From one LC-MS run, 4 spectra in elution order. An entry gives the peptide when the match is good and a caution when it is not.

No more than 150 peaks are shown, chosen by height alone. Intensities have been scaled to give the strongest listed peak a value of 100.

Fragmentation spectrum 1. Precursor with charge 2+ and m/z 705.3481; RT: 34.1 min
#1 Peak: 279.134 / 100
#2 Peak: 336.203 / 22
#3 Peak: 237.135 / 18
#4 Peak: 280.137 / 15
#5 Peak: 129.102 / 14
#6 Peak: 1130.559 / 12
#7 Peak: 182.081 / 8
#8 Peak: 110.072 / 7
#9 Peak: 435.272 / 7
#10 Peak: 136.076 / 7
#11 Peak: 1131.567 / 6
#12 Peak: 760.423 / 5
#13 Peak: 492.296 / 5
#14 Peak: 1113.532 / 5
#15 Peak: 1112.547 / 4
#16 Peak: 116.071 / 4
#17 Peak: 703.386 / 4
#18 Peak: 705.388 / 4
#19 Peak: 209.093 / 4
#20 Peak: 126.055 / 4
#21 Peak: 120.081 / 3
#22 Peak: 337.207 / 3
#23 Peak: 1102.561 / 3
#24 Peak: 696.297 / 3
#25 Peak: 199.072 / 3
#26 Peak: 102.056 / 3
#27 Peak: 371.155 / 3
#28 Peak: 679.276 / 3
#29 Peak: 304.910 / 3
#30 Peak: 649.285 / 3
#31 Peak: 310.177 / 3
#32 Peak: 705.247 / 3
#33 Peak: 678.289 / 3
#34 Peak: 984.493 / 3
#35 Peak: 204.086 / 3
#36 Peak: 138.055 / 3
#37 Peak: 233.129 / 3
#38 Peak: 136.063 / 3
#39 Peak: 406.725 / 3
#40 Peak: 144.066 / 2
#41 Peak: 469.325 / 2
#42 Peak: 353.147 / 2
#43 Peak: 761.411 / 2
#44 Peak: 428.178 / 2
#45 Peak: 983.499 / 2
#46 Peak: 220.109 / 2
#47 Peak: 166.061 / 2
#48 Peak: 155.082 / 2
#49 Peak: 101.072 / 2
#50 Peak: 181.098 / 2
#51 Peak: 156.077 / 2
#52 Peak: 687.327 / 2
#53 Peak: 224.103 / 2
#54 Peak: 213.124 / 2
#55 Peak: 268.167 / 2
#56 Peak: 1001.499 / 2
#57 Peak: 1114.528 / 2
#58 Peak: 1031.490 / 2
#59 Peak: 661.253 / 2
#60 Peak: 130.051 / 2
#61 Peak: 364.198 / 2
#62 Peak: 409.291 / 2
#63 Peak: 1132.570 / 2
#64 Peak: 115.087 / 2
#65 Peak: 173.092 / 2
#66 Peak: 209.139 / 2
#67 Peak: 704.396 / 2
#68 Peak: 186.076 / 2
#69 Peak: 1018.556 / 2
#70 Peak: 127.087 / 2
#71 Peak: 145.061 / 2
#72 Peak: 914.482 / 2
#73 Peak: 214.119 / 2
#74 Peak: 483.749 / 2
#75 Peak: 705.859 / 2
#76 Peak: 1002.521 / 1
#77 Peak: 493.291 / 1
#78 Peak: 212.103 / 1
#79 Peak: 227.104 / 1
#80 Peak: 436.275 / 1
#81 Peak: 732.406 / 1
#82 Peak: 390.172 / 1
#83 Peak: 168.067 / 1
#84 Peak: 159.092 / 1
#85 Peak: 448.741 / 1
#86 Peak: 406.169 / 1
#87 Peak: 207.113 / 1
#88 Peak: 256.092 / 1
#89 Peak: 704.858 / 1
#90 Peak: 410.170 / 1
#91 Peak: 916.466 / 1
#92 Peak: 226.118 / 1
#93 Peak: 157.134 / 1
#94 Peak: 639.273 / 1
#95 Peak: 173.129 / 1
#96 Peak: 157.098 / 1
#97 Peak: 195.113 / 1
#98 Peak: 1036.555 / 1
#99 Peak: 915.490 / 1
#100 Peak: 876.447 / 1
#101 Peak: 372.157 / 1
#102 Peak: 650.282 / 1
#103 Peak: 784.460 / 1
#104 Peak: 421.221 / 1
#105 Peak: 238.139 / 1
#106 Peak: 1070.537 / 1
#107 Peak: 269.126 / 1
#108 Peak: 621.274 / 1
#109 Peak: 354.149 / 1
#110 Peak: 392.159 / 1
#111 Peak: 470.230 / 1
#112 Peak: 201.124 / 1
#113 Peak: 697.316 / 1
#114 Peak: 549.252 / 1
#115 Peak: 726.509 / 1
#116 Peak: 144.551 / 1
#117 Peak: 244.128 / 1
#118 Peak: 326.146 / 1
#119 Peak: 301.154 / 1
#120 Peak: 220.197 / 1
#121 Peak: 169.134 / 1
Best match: unidentified

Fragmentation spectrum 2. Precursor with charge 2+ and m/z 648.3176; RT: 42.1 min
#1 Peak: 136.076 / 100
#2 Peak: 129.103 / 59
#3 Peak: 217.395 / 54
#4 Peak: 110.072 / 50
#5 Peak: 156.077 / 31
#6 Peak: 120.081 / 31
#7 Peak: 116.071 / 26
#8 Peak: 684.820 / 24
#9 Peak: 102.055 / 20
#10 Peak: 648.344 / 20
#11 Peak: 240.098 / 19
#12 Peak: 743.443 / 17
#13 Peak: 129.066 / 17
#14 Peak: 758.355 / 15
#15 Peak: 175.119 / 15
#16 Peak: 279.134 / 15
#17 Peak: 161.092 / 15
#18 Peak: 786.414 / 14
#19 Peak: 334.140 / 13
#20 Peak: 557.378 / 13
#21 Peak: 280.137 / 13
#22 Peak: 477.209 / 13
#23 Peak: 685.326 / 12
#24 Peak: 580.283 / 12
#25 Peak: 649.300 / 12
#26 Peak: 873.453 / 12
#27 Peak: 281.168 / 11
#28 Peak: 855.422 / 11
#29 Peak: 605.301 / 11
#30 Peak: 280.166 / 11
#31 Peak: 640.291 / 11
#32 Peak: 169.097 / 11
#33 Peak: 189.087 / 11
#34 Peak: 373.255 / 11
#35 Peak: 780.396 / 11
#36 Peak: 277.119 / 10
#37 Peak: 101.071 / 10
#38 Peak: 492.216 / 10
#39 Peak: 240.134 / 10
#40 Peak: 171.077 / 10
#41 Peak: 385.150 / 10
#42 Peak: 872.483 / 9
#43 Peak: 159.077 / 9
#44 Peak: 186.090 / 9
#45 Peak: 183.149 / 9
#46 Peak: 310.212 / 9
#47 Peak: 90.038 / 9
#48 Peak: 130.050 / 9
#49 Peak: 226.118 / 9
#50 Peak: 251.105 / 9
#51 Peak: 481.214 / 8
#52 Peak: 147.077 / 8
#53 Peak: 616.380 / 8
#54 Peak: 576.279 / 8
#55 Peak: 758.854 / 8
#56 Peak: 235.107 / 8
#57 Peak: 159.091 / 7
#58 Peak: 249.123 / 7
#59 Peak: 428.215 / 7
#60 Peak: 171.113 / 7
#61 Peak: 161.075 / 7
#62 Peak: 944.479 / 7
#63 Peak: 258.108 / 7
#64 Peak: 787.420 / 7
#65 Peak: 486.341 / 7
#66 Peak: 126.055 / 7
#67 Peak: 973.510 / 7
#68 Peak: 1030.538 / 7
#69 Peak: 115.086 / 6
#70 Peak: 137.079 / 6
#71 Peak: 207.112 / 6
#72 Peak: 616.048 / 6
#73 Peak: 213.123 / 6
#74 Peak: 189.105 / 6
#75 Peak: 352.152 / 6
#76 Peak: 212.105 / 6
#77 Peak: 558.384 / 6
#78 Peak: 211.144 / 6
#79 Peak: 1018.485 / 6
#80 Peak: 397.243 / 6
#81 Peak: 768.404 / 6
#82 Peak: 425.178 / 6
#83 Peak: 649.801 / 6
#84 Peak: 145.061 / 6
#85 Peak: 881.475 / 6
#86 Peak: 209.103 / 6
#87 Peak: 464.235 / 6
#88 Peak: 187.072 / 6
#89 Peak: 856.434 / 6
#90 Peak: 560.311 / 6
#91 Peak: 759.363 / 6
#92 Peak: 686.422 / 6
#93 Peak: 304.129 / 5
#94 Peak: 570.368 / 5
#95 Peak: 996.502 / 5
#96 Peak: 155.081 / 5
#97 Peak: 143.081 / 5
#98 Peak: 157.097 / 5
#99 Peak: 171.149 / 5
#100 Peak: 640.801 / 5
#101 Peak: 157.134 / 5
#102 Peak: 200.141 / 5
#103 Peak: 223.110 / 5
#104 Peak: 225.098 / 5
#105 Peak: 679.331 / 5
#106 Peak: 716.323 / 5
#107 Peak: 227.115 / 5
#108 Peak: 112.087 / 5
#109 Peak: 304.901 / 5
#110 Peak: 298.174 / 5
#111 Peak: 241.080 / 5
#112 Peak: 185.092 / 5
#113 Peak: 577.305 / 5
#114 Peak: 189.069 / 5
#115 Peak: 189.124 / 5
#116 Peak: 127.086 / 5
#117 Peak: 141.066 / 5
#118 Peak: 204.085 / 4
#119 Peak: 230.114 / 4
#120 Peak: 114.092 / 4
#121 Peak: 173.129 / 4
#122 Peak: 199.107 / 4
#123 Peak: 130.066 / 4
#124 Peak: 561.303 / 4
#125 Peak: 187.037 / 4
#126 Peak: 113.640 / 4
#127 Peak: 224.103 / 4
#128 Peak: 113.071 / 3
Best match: TSYASPIVSYAH, probability 0.99
Elemental formula: C59H86N14O19
Calculated mass: 1294.6194 Da
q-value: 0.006
Species: Hermetia illucens
Assignments: H immonium 110.072 | Y immonium 136.076 | Y immonium iso1 137.079 | y1 156.077 | a2 161.092 | b2-H2O 171.077 | b2 189.087 | y2-H2O 209.103 | y2 227.115 | int. SPI-H2O 280.166 | int. SPI 298.174 | int. PIV 310.212 | b3-H2O 334.140 | b3 352.152 | int. SPIV 397.243 | y4 477.209 | int. PIVSY 560.311 | y5 576.279 | y7-H2O 768.404 | y7 786.414 | y7 iso1 787.420 | y8 873.453 | y9 944.479

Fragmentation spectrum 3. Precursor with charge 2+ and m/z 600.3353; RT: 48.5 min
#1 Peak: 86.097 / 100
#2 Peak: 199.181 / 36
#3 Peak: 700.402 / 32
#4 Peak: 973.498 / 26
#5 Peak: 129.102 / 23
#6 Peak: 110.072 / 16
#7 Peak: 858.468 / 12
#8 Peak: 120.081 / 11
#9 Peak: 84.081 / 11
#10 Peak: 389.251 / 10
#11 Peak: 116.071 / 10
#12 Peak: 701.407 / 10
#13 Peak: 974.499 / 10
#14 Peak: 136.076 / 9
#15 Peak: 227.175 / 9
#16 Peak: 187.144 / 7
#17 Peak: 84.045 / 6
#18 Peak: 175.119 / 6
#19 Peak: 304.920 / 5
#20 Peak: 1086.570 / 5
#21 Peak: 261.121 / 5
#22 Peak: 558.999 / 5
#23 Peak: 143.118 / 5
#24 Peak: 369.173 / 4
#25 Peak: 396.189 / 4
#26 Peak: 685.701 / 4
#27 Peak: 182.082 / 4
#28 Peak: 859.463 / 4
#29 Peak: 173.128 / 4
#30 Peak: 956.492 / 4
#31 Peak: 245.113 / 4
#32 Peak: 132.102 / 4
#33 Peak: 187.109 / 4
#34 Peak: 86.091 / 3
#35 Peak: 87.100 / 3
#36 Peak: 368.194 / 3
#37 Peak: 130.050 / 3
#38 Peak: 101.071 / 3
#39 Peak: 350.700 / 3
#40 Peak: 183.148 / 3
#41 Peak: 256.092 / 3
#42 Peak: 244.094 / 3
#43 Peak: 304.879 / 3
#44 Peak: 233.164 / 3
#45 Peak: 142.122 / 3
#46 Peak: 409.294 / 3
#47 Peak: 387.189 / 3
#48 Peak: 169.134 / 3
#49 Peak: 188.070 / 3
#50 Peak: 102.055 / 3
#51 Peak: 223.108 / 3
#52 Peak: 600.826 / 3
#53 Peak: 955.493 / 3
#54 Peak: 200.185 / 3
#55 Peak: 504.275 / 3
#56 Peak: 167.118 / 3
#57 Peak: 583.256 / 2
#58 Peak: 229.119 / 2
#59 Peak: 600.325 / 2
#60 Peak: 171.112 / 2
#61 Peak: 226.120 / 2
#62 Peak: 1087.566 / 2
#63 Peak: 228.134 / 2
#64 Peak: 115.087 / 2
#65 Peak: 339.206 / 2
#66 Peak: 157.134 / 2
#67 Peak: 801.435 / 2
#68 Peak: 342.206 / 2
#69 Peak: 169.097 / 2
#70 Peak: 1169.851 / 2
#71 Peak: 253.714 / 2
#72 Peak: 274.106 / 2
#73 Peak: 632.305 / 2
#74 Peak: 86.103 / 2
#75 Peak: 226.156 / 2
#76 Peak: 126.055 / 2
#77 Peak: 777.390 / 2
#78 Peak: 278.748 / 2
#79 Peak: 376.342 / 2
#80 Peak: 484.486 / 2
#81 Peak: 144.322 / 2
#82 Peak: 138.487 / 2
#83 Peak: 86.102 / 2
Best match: ILDGTPVDTLR, probability 0.99
Elemental formula: C52H90N14O18
Calculated mass: 1198.6558 Da
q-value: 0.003
Assignments: L/I immonium 86.097 | L/I immonium iso1 87.100 | y1 175.119 | a2 199.181 | a2 iso1 200.185 | b2 227.175 | int. LD 229.119 | b3 342.206 | y6²⁺ 350.700 | int. LDGT 387.189 | y3 389.251 | y4 504.275 | y6 700.402 | y6 iso1 701.407 | y7 801.435 | y8 858.468 | y9-H2O 955.493 | y9 973.498 | y9 iso1 974.499 | y10 1086.570 | y10 iso1 1087.566

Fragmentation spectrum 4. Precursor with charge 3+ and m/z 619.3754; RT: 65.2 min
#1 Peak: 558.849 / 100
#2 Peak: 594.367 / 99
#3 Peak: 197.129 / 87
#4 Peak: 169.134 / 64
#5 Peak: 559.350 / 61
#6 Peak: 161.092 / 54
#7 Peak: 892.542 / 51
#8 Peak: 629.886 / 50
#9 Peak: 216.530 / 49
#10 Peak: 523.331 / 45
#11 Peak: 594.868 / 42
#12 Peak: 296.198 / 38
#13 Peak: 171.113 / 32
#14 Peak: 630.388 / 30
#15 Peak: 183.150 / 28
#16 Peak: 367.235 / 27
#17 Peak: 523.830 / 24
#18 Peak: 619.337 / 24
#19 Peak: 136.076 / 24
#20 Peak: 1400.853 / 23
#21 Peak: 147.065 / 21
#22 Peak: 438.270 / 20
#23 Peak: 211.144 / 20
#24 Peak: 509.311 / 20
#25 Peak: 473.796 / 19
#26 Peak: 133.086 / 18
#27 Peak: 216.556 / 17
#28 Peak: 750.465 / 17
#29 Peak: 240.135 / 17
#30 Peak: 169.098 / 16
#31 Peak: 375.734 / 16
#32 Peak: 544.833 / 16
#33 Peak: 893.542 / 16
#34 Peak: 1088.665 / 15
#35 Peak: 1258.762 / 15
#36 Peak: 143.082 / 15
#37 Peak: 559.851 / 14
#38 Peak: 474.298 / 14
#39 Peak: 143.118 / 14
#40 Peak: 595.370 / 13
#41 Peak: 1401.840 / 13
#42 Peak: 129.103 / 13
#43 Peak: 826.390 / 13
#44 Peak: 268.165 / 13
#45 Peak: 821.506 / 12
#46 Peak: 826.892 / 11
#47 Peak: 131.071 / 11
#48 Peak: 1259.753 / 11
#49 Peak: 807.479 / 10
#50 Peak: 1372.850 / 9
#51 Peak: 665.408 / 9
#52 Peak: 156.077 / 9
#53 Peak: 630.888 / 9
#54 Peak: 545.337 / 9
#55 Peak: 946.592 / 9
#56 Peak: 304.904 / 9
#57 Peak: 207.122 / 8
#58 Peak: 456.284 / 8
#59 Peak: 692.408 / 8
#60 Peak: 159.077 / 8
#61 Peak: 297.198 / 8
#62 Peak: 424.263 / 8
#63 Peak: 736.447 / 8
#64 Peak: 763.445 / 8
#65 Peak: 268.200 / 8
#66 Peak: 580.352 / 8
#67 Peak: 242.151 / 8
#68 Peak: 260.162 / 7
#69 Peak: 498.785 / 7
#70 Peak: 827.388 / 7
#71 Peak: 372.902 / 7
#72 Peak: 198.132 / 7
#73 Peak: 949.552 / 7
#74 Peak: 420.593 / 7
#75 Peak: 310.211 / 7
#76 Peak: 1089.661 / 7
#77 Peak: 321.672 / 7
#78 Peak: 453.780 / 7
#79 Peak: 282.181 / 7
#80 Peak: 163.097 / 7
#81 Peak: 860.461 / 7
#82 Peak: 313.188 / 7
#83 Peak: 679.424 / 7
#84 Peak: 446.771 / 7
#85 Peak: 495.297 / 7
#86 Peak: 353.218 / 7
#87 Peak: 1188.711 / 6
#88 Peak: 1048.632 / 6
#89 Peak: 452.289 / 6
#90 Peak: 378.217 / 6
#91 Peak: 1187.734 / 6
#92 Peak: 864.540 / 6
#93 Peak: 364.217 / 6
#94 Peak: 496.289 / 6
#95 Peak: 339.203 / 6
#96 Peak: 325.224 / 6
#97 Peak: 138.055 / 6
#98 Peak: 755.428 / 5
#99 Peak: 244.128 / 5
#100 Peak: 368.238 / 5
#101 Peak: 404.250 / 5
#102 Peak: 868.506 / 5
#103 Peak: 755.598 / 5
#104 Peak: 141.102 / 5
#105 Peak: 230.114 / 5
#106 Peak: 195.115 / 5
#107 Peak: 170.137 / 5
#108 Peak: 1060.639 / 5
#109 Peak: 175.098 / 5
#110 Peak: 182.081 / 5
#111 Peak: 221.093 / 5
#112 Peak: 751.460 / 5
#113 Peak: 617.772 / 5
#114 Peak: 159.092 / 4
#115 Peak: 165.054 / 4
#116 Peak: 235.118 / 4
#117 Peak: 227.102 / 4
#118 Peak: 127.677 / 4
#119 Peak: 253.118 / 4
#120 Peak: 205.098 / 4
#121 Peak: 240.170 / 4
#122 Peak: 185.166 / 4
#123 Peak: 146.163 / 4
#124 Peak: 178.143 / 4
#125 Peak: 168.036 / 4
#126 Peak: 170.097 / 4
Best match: AAPIVAARAAPVVAAAPVVAA, probability 0.99
Elemental formula: C85H146N24O22
Calculated mass: 1855.1044 Da
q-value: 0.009
Species: Hermetia illucens
Assignments: b2 143.082 | y2 161.092 | b3 240.135 | y3-H2O 242.151 | y3 260.162 | int. APV 268.165 | int. API 282.181 | int. PVV 296.198 | int. PVV iso1 297.198 | int. VAAA 313.188 | a4 325.224 | int. AAPV 339.203 | b4 353.218 | int. APVV 367.235 | int. APVV iso1 368.238 | b8²⁺ 375.734 | int. PVVAA 438.270 | b10²⁺ 446.771 | b5 452.289 | y5 456.284 | b11²⁺ 495.297 | int. PVVAAA 509.311 | b6 523.331 | b12²⁺ 544.833 | b12²⁺ iso1 545.337 | b7 594.367 | b7 iso1 595.370 | b14²⁺ 629.886 | b14²⁺ iso1 630.388 | b14²⁺ iso2 630.888 | b15²⁺ 665.408 | b16-NH3²⁺ 692.408 | b8 750.465 | b9 821.506 | a10 864.540 | b10 892.542 | b10 iso1 893.542 | b12 1088.665 | b12 iso1 1089.661 | b13 1187.734 | b14 1258.762 | a16 1372.850 | b16 1400.853

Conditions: Origin (species): Hermetia illucens. The study looks for antimicrobial peptides that black soldier fly larvae make when challenged with the sulfate-reducing bacterium Desulfovibrio vulgaris. Fifth-instar larvae injected with D. vulgaris were compared with untreated control larvae by peptidomics, and upregulated peptides were screened as antimicrobial candidates. Whole larvae collected 24 h after injection were ground in liquid nitrogen and lysed in 8 M urea with protease inhibitor, sonicated and centrifuged; peptides were collected by ultrafiltration and analysed by EASY-nLC 1200 nanoLC-MS/MS on a Q Exactive HF-X. Recorded for this sample: material: whole larvae; time: fifth-instar larvae, 24 h after challenge; treatment: untreated control; extract: 8 M urea lysate, ultrafiltration filtrate (peptides). No protease step here; the peptides were measured undigested. Instrument: Q Exactive HF-X (fragmentation by HCD).